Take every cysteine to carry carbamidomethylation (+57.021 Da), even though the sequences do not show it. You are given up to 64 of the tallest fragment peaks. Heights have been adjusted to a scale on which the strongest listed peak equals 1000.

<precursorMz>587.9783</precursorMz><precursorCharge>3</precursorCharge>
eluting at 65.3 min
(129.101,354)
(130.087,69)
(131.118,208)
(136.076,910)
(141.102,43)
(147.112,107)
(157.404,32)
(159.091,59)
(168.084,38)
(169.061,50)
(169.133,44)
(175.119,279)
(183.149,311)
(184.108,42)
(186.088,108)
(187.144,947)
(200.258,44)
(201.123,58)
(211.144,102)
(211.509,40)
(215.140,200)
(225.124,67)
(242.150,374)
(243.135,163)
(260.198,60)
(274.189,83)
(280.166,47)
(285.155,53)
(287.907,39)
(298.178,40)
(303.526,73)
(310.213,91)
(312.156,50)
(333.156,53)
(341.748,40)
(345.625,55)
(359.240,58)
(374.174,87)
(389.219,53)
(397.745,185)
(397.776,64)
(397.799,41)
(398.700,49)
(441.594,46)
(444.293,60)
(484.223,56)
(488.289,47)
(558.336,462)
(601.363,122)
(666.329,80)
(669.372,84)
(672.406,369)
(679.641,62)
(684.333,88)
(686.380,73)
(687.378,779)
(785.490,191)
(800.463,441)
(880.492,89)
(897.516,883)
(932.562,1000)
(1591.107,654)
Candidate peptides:
  QMLELSYPLENGIVR | probable
Modified residues: none
Precursor error: -0.0 ppm
Matched intensity: 38%
Bond coverage: 7 of 14
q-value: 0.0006
Measured neutral mass: 1760.913 Da
Ion assignments:
(129.101,354) [?]
(130.087,69) [?]
(131.118,208) [?]
(136.076,910) [imm(Y)]
(141.102,43) [?]
(147.112,107) [?]
(157.404,32) [?]
(159.091,59) [?]
(168.084,38) [?]
(169.061,50) [?]
(169.133,44) [?]
(175.119,279) [y1]
(183.149,311) [?]
(184.108,42) [?]
(186.088,108) [?]
(187.144,947) [?]
(200.258,44) [?]
(201.123,58) [?]
(211.144,102) [?]
(211.509,40) [?]
(215.140,200) [?]
(225.124,67) [?]
(242.150,374) [?]
(243.135,163) [?]
(260.198,60) [?]
(274.189,83) [y2]
(280.166,47) [?]
(285.155,53) [NGI internal]
(287.907,39) [?]
(298.178,40) [?]
(303.526,73) [?]
(310.213,91) [?]
(312.156,50) [?]
(333.156,53) [?]
(341.748,40) [?]
(345.625,55) [?]
(359.240,58) [?]
(374.174,87) [MLE internal]
(389.219,53) [?]
(397.745,185) [?]
(397.776,64) [?]
(397.799,41) [?]
(398.700,49) [?]
(441.594,46) [?]
(444.293,60) [y4]
(484.223,56) [b4-H2O]
(488.289,47) [?]
(558.336,462) [y5]
(601.363,122) [?]
(666.329,80) [?]
(669.372,84) [y6-H2O]
(672.406,369) [?]
(679.641,62) [?]
(684.333,88) [b6-H2O]
(686.380,73) [?]
(687.378,779) [y6]
(785.490,191) [?]
(800.463,441) [y7]
(880.492,89) [y8-NH3]
(897.516,883) [y8]
(932.562,1000) [?]
(1591.107,654) [?]

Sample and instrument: Origin (species): Schistosoma mansoni. Sample conditions: material: esophageal fragment; time: adult, 45 days after mouse infection. Proteolysis was carried out with trypsin.